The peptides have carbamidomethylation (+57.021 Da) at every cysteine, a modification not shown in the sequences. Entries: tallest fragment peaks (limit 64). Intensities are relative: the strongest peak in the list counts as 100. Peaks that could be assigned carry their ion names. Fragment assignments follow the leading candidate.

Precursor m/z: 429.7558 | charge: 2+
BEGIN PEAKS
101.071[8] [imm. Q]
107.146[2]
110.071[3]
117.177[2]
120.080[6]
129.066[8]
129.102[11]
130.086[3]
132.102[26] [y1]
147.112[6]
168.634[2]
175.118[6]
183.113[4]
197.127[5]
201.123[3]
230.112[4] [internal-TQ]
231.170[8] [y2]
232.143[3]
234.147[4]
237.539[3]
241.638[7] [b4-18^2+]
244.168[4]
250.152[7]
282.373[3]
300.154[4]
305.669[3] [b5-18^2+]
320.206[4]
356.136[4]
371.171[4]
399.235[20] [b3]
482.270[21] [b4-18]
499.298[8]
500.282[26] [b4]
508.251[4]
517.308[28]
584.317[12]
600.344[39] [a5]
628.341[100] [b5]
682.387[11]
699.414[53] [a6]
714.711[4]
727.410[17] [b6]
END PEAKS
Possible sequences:
  RLETQVL: 0.90
Calculated mass: 857.4971 Da
Intensity explained: 67%
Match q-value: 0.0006
Measured neutral mass: 857.497 Da
Order not fixed by the main ion series: R1-E3

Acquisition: The digestion used trypsin. Data were collected on Orbitrap Fusion Lumos.